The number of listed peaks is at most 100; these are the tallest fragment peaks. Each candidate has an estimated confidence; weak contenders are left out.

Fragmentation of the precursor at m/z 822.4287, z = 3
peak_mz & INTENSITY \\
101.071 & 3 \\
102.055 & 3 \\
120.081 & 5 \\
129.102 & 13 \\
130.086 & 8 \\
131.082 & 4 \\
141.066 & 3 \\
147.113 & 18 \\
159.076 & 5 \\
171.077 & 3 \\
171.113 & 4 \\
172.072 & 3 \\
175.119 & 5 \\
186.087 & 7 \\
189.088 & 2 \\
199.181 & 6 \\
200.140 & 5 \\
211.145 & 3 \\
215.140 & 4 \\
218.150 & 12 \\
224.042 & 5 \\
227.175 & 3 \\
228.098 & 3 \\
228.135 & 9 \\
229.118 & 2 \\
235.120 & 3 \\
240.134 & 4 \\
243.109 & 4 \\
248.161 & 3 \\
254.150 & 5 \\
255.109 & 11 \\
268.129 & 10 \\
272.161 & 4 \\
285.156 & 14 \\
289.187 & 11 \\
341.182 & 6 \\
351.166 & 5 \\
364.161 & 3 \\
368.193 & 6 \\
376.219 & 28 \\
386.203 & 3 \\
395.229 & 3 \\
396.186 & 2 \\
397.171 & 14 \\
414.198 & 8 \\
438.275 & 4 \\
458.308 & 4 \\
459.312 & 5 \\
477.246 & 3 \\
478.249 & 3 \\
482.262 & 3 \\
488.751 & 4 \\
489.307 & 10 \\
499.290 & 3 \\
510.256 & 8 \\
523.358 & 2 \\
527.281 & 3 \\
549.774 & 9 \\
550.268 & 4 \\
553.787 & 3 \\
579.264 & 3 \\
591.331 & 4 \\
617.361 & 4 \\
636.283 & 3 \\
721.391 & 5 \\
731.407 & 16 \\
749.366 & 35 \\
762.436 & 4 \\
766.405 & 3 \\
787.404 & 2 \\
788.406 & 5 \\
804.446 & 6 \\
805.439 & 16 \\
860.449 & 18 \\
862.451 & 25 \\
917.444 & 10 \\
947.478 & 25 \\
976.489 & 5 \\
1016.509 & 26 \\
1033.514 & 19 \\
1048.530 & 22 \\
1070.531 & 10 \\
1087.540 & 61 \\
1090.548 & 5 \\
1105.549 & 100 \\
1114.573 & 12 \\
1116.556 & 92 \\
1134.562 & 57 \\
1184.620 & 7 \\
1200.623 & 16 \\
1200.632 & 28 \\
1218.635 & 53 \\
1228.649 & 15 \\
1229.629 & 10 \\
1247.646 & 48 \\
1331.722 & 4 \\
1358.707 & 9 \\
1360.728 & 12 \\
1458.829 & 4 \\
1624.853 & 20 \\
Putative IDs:
* KGDFMGILNGTIIGTSENQLSAAK	secure
PTMs: none; Formula: C106H177N29O36S; Calculated monoisotopic mass: 2464.2632 Da; Mass error: +0.4 ppm; Bonds covered: 19 of 23; Residues whose order the peaks leave open: K1-M5
Peak assignments: 101.071 imm(Q); 102.055 imm(E); 120.081 imm(F); 129.102 y_1-18; 130.086 y_1-17; 131.082 internal GT-28; 141.066 internal GT-18; 147.113 y_1; 159.076 internal GT; 171.077 internal TS-18; 171.113 internal GI; 172.072 internal NG; 189.088 internal TS; 199.181 internal IL-28; 200.140 y_2-18; 215.140 internal TI; 218.150 y_2; 227.175 internal IL; 228.135 internal LN; 243.109 internal NQ; 272.161 y_3-17; 285.156 internal LNG; 289.187 y_3; 376.219 y_4; 386.203 internal LNGT; 488.751 b_9(2+); 489.307 y_5; 579.264 b_5; 617.361 y_6; 636.283 b_6; 731.407 y_7; 749.366 b_7; 860.449 y_8; 862.451 b_8; 947.478 y_9; 976.489 b_9; 1033.514 b_10; 1048.530 y_10; 1087.540 y_11-18; 1105.549 y_11; 1116.556 b_11-18; 1134.562 b_11; 1200.623 y_12-18; 1218.635 y_12; 1229.629 b_12-18; 1247.646 b_12; 1331.722 y_13; 1360.728 b_13

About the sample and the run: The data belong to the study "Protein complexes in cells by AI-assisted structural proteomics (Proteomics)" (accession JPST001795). The specimen is from Bacillus subtilis subsp. subtilis str. 168. In-cell crosslinking mass spectrometry (DSSO crosslinker) and co-fractionation mass spectrometry were combined to identify protein–protein interactions in Bacillus subtilis 168. The interactions were then modelled with AlphaFold-Multimer. A whole-cell label-free proteome of untreated cells was used to estimate protein abundance. Experimental condition: strain: 168. Proteins were cut into peptides with trypsin. Instrument | Q Exactive.